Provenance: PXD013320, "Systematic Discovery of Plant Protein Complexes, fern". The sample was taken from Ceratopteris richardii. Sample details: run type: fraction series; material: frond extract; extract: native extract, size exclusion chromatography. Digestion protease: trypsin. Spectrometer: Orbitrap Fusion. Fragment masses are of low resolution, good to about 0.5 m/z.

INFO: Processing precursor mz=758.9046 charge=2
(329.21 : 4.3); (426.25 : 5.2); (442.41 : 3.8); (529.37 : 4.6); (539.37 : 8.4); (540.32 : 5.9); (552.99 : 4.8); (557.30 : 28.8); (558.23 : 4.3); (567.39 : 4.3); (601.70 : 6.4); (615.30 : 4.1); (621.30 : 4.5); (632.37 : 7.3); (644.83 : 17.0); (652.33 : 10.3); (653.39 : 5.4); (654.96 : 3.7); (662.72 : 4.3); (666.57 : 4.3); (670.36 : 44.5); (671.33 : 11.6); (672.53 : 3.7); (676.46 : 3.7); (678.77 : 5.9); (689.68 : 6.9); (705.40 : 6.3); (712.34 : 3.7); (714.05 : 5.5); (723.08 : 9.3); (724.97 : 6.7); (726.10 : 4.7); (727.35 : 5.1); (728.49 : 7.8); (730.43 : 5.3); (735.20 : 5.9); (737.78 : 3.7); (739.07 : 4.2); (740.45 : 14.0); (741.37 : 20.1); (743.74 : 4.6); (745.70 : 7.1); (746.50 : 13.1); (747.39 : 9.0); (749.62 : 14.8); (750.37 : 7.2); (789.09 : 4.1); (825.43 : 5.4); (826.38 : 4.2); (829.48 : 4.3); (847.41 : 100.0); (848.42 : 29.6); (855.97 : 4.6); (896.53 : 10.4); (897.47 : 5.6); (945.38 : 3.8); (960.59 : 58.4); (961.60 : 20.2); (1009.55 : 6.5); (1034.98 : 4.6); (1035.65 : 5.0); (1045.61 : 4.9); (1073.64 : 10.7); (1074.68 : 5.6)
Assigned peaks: 621.30 is y5; 847.41 is y7; 960.59 is y8; 1073.64 is y9; 644.83 is y11^2+; 557.30 is b5; 670.36 is b6; 896.53 is b8; 829.48 is y7-H2O; 426.25 is b4-H2O; 539.37 is b5-H2O; 652.33 is b6-H2O; 529.37 is a5; 558.23 is b5 13C; 671.33 is b6 13C; 848.42 is y7 13C; 897.47 is b8 13C; 961.60 is y8 13C; 1074.68 is y9 13C
Best hit: DLSQILPEGFLER (0.99)
Chemical formula: C68H109N17O22
Calculated monoisotopic mass: 1515.7933 Da
Intensity explained: 58%
Stretches of unproven order: D1-L2, S3-Q4, P7-E8, G9-R13